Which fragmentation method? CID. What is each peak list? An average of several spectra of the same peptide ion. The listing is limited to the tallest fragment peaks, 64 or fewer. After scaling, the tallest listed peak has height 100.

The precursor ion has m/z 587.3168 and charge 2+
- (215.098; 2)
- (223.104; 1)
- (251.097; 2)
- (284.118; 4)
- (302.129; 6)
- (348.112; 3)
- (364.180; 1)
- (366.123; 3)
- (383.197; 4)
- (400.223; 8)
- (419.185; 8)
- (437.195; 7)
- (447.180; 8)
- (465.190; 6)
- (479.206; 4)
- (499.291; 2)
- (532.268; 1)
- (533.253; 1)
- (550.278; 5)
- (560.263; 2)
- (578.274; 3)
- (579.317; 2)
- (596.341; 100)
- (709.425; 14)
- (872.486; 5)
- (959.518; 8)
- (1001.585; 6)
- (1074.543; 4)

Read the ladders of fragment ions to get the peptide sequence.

With a charge of 2+, the precursor at m/z 587.3168 amounts to 1172.619 Da as a neutral molecule.

Start at 19.018 (water plus a proton) and follow the y series from the C-terminus:
y? 400.223: +381.205 = a stretch of undetermined residues
y? 499.291: +99.068 = V
y? 596.341: +97.050 = P
y? 709.425: +113.084 = L/I
y? 872.486: +163.061 = Y
y? 959.518: +87.032 = S
y? 1074.543: +115.025 = D
MH+ exceeds the last y ion by 99.08, corresponding to V

With a proton (1.007) as the starting point, the b ladder from the N-terminus reads:
b2 215.098: +214.091 = a gap, perhaps D + V
b3 302.129: +87.031 = S
b4 465.190: +163.061 = Y
b5 578.274: +113.084 = L/I

From these steps alone: VDSYLPV(381.205 Da). Any L could be I.

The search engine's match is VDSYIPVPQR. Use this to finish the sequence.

- PQR: calculated 381.212, observed 381.205
Calculated mass 1172.619 Da; observed 1172.619 Da.

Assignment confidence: very high, 99%
Matched peaks:
ion	m/z
b2	215.098
SY-CO internal	223.104
SY internal	251.097
b3-H2O	284.118
b3	302.129
DSY-H2O internal	348.112
SYI internal	364.180
DSY internal	366.123
y3-NH3	383.197
y3	400.223
a4	437.195
b4-H2O	447.180
b4	465.190
DSYI internal	479.206
y4	499.291
a5	550.278
b5-H2O	560.263
b5	578.274
y5-NH3	579.317
y5	596.341
y6	709.425
y7	872.486
y8	959.518
y9	1074.543